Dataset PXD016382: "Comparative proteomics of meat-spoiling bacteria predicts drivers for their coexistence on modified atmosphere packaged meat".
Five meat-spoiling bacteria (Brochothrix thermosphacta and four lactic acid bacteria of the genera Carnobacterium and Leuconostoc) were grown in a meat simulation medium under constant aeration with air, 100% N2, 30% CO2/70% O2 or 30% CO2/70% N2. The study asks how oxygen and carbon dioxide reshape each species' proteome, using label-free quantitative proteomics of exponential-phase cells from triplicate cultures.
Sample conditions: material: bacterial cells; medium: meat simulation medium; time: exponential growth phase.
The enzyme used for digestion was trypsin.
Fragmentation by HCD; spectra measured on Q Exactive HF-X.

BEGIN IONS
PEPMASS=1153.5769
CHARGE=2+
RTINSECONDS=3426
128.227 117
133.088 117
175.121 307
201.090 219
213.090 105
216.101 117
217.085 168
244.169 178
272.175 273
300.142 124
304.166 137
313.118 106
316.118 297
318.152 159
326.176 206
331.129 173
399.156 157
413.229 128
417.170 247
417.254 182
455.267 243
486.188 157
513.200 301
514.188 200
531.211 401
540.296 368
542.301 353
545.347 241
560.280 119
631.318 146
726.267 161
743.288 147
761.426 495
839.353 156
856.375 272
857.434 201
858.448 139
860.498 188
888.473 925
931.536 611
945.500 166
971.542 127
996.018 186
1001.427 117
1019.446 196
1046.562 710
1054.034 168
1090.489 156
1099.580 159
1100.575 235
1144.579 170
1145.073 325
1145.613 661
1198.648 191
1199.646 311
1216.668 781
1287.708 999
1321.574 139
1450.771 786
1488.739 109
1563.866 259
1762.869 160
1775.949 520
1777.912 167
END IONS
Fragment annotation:
175.121	y1 +R
304.166	y2 +E
417.254	y3 +L
545.347	y4 +K
761.426	y6 +SE
860.498	y7 +V
931.536	y8 +A
1046.562	y9 +D
1216.668	y11 +AV
1287.708	y12 +A
1450.771	y13 +Y
1563.866	y14 +L
1775.949	y16 +PD
888.473	y16^2
945.500	y17^2 +N
996.018	y18^2 +T
201.090	b2 +AE
316.118	b3 +D
417.170	b4 +T
531.211	b5 +N
743.288	b7 +PD
856.375	b8 +L
1019.446	b9 +Y
1090.489	b10 +A
1198.648	y11-18
1199.646	y11-17
399.156	b4-18
513.200	b5-18
514.188	b5-17
726.267	b7-17
839.353	b8-17
1001.427	b9-18
1144.579	parent-18^2
1145.073	parent-17^2
213.090	int PD
216.101	int TN
217.085	int DT
313.118	int DTN-18
326.176	int PDL
331.129	int DTN
560.280	int PDLYA
631.318	int PDLYAA
First choice: AEDTNPDLYAAVDAVSEKLER (almost certain)
PTMs: none
Error: +13.8 ppm
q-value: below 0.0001
Residues the ladder does not order: A1-E2, P6-D7, A11-V12, S16-E17
Likely also present: VMSLLSDM[Oxidation]NVVELSEVSPNPK (2+), giving y2 244.169, b3 318.152, y4 455.267, y5 542.301, y10 1099.580